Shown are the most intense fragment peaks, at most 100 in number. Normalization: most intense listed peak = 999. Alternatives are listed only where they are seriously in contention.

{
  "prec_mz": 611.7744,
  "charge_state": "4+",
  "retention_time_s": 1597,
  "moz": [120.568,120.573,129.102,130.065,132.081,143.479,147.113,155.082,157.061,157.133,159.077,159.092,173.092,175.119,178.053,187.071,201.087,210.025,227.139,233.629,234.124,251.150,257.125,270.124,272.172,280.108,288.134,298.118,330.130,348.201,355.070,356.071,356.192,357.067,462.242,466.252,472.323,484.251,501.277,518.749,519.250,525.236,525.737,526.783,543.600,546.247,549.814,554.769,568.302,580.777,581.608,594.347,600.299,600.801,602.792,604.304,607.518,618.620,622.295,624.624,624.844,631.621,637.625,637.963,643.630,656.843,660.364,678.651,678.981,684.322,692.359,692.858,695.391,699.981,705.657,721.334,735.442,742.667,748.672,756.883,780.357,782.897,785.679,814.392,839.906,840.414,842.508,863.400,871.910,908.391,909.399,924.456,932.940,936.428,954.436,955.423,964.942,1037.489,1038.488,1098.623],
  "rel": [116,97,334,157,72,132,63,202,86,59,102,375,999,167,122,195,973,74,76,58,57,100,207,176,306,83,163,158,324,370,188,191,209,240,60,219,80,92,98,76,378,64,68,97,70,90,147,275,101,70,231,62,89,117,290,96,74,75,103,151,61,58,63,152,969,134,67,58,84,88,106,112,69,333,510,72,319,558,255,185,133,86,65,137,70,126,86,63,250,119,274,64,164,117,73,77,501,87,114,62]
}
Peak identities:
159.077,GE-CO internal
159.092,imm. W
173.092,a(2)+
175.119,y(1)+
187.071,GE internal
201.087,b(2)+
233.629,y(3)++
272.172,y(2)+
330.130,b(3)+
348.201,y(5)++
466.252,y(3)+
526.783,y(8)++
568.302,y(9)-CH4SO++
581.608,y(14)+++
594.347,y(4)+
600.299,y(9)++
600.801,y(9)++ 13C
607.518,precursor-NH3++++
624.624,y(15)+++
624.844,y(10)-CH4SO++
643.630,y(16)+++
656.843,y(10)++
660.364,y(11)-CH4SO++
692.359,y(11)++
692.858,y(11)++ 13C
695.391,y(5)+
705.657,y(17)+++
748.672,y(18)+++
756.883,y(12)++
814.392,y(13)++
839.906,y(14)-CH4SO++
840.414,y(14)-CH4SO++ 13C
863.400,y(14)-NH3++
871.910,y(14)++
924.456,y(7)+
932.940,y(16)-CH4SO++
936.428,y(15)++
964.942,y(16)++
First choice: AEEWGEDDEAIM(+15.99)KNDTKH(+57.02)PR
Reliability: fairly confident
Calculated monoisotopic mass: 2443.0710 Da; Cleavages seen: 17 of 19; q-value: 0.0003; Protein match: Condensin complex subunit dpy-26 (dpy-26, G5EGE9); Position in protein: 505-524; Neutral mass: 2443.068 Da; Order not shown by the fragments: A1-E2, N14-D15

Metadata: The analysed material came from Caenorhabditis elegans. Sample conditions: treatment: BS3 cross-linking; dose: 0.5 mM BS3; extract: in-gel trypsin digest of cross-linked bands. The digestion used trypsin. The instrument was Orbitrap Ascend.